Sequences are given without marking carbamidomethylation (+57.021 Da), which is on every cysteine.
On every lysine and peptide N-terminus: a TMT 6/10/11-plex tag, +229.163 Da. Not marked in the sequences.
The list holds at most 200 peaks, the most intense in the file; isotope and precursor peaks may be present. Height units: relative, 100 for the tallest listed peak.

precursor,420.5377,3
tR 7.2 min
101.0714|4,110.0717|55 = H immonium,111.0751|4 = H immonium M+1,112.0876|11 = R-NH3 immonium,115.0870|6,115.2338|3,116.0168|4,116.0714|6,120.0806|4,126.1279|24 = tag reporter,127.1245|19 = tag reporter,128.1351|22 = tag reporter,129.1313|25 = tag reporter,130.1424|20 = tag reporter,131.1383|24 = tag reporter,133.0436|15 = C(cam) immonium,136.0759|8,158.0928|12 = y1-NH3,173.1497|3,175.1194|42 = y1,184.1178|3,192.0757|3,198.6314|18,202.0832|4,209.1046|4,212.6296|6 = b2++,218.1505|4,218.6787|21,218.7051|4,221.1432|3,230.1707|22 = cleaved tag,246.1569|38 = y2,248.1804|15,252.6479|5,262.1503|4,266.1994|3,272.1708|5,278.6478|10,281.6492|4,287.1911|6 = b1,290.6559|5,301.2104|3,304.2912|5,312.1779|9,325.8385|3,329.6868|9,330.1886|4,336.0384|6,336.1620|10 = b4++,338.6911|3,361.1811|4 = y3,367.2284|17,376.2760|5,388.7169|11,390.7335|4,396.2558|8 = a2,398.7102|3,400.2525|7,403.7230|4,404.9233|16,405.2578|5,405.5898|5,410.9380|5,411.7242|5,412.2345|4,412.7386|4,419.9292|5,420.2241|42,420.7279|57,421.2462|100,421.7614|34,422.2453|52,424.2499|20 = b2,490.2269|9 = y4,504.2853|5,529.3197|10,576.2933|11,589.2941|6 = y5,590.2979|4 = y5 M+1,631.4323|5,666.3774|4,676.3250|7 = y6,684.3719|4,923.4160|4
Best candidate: GHCSVEDAR (99%)
Modified residues: only the fixed ones
Molecular formula: C47[13C]4H83N16[15N]O18S
Calculated mass: 1258.5927 Da
Precursor error: -1.2 ppm
Cleavages seen: 8 of 8
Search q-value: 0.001
Protein match: Interferon stimulated exonuclease gene 20 (Isg20, A0A0G2KA38)
Residues: 158-166
Residues whose order the peaks leave open: none

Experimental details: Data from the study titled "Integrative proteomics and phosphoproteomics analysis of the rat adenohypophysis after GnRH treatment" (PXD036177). The origin of the sample is Rattus norvegicus. Conditions of this sample: material: adenohypophysis; multiplexed conditions: negative control and GnRH (gonadorelin) treated. Cleaved with trypsin. Fragmentation: HCD; instrument: Q Exactive HF.